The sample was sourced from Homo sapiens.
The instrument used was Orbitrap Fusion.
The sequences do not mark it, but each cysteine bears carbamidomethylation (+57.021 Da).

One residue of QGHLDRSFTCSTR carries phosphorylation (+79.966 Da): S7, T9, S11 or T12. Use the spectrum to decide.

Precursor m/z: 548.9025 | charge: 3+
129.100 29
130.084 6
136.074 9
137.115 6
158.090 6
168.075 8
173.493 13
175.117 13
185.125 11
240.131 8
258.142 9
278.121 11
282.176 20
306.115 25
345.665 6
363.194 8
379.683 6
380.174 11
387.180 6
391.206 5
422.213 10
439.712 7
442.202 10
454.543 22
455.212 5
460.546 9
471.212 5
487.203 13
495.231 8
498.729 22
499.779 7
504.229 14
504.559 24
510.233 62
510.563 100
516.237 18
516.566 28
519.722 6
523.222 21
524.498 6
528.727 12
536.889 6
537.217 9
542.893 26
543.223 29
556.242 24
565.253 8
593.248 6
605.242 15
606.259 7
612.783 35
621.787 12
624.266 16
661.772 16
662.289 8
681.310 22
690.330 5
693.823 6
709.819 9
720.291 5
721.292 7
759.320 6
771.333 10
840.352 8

Judged by y5+ at 624.266 and y6+ at 771.333, the fit is to S7 and not to T9. For y4+ at 523.222, y5+ at 624.266 and y6+ at 771.333, S7 gives a match and placement on S11 gives none. S7, not T12, is consistent with y4+ at 523.222, y5+ at 624.266 and y6+ at 771.333. S7 carries the modification: QGHLDRS(ph)FTCSTR.

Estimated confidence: 0.95
Peaks accounted for: y1+ (175.117); y3+ (363.194); y4+ (523.222); y5+ (624.266); y6+ (771.333); y10++ (661.772); y11+++ (487.203); y5-H2O+ (606.259); y7-H3PO4+ (840.352); y8-H3PO4++ (498.729); y9-H3PO4++ (556.242); y10-H3PO4++ (612.783); y11-H3PO4++ (681.310); y11-H2O++ (721.292); y12-H3PO4++ (709.819); b2-H2O+ (168.075); b3-NH3+ (306.115); b6-NH3++ (345.665); a2+ (158.090); precursor-H3PO4+++ (516.237); precursor-H2O+++ (542.893); precursor-NH3+++ (543.223); precursor-H3PO4+++ 13C (516.566)